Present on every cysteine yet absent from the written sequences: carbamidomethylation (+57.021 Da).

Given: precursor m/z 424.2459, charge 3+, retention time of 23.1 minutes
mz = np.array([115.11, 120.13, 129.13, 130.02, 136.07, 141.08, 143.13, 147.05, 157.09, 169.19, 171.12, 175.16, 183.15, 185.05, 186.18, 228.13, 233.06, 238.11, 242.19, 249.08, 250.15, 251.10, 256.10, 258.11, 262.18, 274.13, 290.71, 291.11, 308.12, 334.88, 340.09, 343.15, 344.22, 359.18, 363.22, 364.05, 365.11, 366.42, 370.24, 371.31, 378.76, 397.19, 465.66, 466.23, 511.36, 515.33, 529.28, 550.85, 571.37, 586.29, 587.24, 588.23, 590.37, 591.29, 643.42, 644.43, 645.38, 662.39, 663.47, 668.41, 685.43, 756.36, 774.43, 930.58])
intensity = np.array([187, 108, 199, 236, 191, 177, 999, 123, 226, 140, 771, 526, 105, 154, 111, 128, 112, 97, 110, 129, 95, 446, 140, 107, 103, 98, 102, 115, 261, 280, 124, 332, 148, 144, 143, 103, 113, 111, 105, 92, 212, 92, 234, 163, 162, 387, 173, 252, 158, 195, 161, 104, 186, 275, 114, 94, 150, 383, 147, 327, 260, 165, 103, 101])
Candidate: VAAVSSAPLSGRR 99%
Formula: C53H95N19O17
Theoretical neutral mass: 1269.7153 Da
Explained intensity: 41%
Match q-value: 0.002
Residues the ladder does not order: V1-A2, P8-L9, S10-R12
Fragment assignments: [(143.13, "a2+"), (171.12, "b2+"), (175.16, "y1+"), (515.33, "b6+ or y10++"), (343.15, "y6++"), (668.41, "y6-NH3+"), (685.43, "y6+"), (550.85, "y11++"), (157.09, "y1-H2O+"), (378.76, "y7++"), (586.29, "b7+"), (466.23, "y9++"), (571.37, "y5-NH3+"), (242.19, "b3+"), (258.11, "b6++"), (930.58, "y9+"), (238.11, "y4++")]

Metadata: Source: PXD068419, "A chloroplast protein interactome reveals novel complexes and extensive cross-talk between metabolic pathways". Derived from Chlamydomonas reinhardtii. Sample details: material: cells; genotype: expressing Venus-3xFLAG-tagged chloroplast protein; treatment: anti-FLAG affinity purification; medium: TP medium, air bubbling, 150 umol photons m-2 s-1 light; extract: FLAG pull-down eluate, in-gel tryptic digest. The proteins were cleaved with trypsin. Tandem mass spectra were obtained on Orbitrap Fusion Lumos. Fragment masses are of low resolution, good to about 0.5 m/z.